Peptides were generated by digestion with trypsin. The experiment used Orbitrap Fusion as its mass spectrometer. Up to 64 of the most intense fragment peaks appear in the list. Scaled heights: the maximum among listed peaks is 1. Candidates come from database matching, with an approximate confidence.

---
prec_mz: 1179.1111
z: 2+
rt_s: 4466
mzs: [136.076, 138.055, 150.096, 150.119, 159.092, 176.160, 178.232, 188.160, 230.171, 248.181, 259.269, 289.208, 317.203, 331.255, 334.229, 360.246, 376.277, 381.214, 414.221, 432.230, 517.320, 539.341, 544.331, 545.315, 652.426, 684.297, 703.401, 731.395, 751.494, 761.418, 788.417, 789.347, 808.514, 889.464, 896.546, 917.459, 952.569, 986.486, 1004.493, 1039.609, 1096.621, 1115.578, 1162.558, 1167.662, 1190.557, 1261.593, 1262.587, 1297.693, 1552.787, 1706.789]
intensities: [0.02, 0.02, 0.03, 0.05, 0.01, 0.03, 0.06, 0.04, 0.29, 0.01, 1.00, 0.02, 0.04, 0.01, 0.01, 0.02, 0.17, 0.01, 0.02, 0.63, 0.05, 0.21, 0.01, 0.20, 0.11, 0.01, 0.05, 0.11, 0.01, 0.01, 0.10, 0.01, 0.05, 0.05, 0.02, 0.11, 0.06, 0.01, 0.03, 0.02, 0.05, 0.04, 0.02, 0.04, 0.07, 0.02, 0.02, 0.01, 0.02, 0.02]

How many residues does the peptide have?
19 amino acid residues.

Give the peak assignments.
y1 +K[TMT6plex] 376.28
y2 +Y 539.34
y3 +I 652.43
y4 +V 751.49
y5 +G 808.51
y7 +GS 952.57
y8 +S 1039.61
y9 +G 1096.62
y10 +A 1167.66
b1 +[TMT6plex]-S 317.20
b2 +D 432.23
b3 +I 545.32
b4 +W 731.40
b5 +G 788.42
b6 +E 917.46
b7 +S 1004.49
b9 +GE 1190.56
b10 +A 1261.59
y14-NH3 1552.79
b2-H2O 414.22
b7-H2O 986.49
a1 289.21
a3 517.32
a4 703.40
a6 889.46
a9 1162.56
Imm-Y 136.08
Imm-W 159.09
intact tag 230.17
b10 iso1 1262.59

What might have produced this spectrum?
[TMT6plex]-SDIWGESGEAGSGSGVIYK[TMT6plex]
Certainty: 99%

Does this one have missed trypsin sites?
It has none.

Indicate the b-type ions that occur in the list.
b1, b2, b3, b4, b5, b6, b7, b9 and b10.

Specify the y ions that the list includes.
y1, y2, y3, y4, y5, y7, y8, y9 and y10.